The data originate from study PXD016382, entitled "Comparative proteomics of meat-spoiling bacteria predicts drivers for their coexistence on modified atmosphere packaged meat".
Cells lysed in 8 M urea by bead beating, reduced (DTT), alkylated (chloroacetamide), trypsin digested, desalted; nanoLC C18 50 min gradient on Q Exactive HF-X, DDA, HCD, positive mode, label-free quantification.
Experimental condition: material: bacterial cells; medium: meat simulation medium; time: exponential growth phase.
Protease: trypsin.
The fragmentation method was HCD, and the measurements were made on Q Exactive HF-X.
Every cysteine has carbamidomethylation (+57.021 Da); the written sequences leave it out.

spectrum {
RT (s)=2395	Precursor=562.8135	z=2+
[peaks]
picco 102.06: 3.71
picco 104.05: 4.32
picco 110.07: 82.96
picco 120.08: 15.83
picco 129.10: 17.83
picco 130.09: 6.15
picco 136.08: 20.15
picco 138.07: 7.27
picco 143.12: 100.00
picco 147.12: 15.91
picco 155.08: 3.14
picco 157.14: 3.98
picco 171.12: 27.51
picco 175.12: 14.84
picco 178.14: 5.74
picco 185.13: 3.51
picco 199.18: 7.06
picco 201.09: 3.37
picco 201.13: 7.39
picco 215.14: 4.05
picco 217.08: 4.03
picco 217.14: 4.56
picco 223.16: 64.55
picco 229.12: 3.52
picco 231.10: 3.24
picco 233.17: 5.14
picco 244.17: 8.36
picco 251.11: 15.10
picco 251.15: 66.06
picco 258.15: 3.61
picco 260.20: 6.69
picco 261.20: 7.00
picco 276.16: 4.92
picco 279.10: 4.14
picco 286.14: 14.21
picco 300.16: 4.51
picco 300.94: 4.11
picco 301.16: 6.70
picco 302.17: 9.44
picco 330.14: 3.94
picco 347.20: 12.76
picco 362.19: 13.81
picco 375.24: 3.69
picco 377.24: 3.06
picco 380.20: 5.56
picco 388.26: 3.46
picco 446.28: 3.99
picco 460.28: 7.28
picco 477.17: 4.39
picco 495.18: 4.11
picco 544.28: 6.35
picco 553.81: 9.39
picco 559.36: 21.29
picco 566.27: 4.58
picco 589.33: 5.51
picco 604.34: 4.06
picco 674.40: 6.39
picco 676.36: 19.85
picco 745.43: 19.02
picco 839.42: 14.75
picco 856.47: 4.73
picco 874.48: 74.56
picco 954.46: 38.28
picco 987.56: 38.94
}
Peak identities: 175.12 = y1 +R; 375.24 = y3 +SI; 446.28 = y4 +A; 559.36 = y5 +L; 674.40 = y6 +D; 745.43 = y7 +A; 874.48 = y8 +E; 987.56 = y9 +L; 251.15 = b2 +HL; 380.20 = b3 +E; 566.27 = b5 +AD; 856.47 = y8-H2O; 362.19 = b3-H2O; 223.16 = a2; 553.81 = parent-H2O(2+); 157.14 = internal LA-CO; 185.13 = internal LA; 201.09 = internal EA; 201.13 = internal SI; 229.12 = internal DL; 300.16 = internal ADL; 102.06 = imm(E); 110.07 = imm(H)
First choice: HLEADLASIR
Probability: 99%
Modified residues: none
Formula: C48H81N15O16
Precursor error: +12.3 ppm
Bond coverage: 8 of 9
Protein match: Nucleoside diphosphate kinase (ndk, A0A2X0RLA0)
Species: Brochothrix thermosphacta
Stretches of unproven order: S8-I9
Apparently also in the isolation window: GIDYSEIAEK, charge 2, m/z 562.79; its peaks: 147.12 = y1; 171.12 = b2; 276.16 = y2; 286.14 = b3; 347.20 = y3; 460.28 = y4; 589.33 = y5; 676.36 = y6; 839.42 = y7; 954.46 = y8